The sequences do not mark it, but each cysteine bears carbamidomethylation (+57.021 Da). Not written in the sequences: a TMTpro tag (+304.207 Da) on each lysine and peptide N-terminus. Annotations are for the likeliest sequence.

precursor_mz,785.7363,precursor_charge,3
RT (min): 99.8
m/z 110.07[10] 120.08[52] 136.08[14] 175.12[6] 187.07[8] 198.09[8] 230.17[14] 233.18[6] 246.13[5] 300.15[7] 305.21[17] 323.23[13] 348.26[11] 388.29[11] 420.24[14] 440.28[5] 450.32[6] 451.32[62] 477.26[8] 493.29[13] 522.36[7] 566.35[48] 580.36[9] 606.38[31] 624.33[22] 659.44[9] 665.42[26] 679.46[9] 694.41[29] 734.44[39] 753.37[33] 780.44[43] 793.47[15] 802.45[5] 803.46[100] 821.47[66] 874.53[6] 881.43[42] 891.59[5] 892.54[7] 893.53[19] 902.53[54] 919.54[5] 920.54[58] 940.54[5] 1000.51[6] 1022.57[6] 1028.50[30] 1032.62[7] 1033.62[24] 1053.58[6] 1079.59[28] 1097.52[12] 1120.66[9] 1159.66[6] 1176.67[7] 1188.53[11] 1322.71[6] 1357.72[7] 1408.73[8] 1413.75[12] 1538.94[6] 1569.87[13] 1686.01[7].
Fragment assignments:
* 451.32 = y(1)
* 580.36 = y(2)
* 694.41 = y(3)
* 793.47 = y(4)
* 940.54 = y(5)
* 420.24 = b(1)
* 477.26 = b(2)
* 624.33 = b(3)
* 753.37 = b(4)
* 881.43 = b(5)
* 1028.50 = b(6)
* 1188.53 = b(7)
* 1000.51 = a(6)
* 120.08 = Imm-F
* 305.21 = intact tag
Best hit: N(deam)GFEQFCINFVNEK (confident, 99%)
Elemental formula: C94[13C]14H161N21[15N]4O31S | Stretches of unproven order: I8-N9

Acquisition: Taxon: Rattus norvegicus. Recorded for this sample: material: hippocampus; time: young adult (8 weeks old at start); tmt mix: ethanol gavage and water gavage rats; fraction: 4. Proteins were cut into peptides with trypsin. The experiment used Q Exactive HF as its mass spectrometer.